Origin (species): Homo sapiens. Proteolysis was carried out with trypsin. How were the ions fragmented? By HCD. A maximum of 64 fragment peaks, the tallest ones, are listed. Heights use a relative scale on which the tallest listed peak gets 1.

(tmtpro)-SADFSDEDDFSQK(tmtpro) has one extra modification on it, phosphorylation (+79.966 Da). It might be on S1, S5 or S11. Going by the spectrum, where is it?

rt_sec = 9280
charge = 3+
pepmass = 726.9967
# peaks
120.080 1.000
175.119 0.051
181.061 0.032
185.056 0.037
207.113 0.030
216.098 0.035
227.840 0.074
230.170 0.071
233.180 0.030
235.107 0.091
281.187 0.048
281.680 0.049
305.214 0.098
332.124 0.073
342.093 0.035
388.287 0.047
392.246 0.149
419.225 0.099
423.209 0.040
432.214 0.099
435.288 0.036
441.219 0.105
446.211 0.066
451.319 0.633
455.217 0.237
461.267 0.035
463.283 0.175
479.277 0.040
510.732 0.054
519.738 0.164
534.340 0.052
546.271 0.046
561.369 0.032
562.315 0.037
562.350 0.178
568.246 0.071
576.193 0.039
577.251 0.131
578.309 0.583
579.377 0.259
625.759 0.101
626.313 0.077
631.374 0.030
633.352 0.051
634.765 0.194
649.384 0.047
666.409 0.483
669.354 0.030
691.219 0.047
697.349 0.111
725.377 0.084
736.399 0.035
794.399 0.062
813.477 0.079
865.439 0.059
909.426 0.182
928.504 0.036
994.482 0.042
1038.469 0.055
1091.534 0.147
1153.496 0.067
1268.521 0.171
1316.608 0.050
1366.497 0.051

The peptide is (tmtpro)-SADFS(ph)DEDDFSQK(tmtpro); the site is S5. The modification must be on S5, not on S1, to fit b1 at 392.246, b2 at 463.283 and b3 at 578.309. Ion(s) y3 at 666.409, y4 at 813.477 and b9 at 1366.497: match for S5, no match for S11.

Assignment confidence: near certain
What each peak is: 120.080: immonium F, 207.113: int. FS-28, 216.098: int. SQ, 235.107: int. FS, 281.680: y2-17(2+), 305.214: tag ion, 392.246: b1, 435.288: a2, 451.319: y1, 463.283: b2, 561.369: y2-18, 562.350: y2-17, 578.309: b3, 579.377: y2, 649.384: y3-17, 666.409: y3, 725.377: b4, 794.399: b5-98, 813.477: y4, 909.426: b6-98, 928.504: y5, 1038.469: b7-98, 1153.496: b8-98, 1268.521: b9-98, 1366.497: b9